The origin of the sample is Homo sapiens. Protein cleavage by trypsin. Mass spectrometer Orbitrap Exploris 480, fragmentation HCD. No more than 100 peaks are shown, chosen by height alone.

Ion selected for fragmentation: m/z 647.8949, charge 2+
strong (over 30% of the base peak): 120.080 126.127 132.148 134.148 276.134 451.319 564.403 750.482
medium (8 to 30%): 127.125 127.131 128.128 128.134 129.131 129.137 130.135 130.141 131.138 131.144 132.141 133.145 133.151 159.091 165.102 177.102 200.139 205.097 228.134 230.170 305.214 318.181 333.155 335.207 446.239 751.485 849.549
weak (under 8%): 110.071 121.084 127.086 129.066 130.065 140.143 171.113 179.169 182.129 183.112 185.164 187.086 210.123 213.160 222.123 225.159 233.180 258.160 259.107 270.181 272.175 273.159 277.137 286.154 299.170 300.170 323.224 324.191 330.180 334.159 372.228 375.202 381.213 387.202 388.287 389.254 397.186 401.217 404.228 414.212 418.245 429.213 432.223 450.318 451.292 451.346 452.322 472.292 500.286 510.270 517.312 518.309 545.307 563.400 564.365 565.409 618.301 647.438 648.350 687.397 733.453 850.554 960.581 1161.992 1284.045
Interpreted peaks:
immonium F	120.080
immonium F M+1	121.084
tag reporter	126.127
tag reporter	127.125
tag reporter	127.131
tag reporter	128.128
tag reporter	128.134
tag reporter	129.131
tag reporter	129.137
tag reporter	130.135
tag reporter	130.141
tag reporter	131.138
tag reporter	131.144
tag reporter	132.141
tag reporter	132.148
tag reporter	133.145
tag reporter	133.151
tag reporter	134.148
immonium W	159.091
b2	171.113
internal-GF-CO	177.102
internal-QV-CO	200.139
internal-GF	205.097
internal-QV	228.134
internal-VW-CO	258.160
internal-FQ	276.134
internal-FQ M+1	277.137
internal-VW	286.154
b3-H2O	300.170
tag ion	305.214
b3	318.181
internal-GFQ	333.155
internal-GFQ M+1	334.159
internal-FQV	375.202
internal-QVW	414.212
a4	418.245
b4-NH3	429.213
internal-GFQV	432.223
b4	446.239
y1	451.319
y1 M+1	452.322
a5	517.312
b5	545.307
y2	564.403
y2 M+1	565.409
y3-NH3	733.453
y3	750.482
y3 M+1	751.485
y4	849.549
y4 M+1	850.554
y5-NH3	960.581
Peptide call: LGFQVWLK[TMTpro]
Match probability: 0.99
PTMs: a TMTpro tag on K8
Elemental formula: C58[13C]7H100N12[15N]2O13
Calculated mass: 1293.7770 Da
Explained intensity: 84%
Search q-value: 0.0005
Protein match: Transgelin (TAGLN, Q01995)
Observed mass: 1293.775 Da
Residues whose order the peaks leave open: L1-G2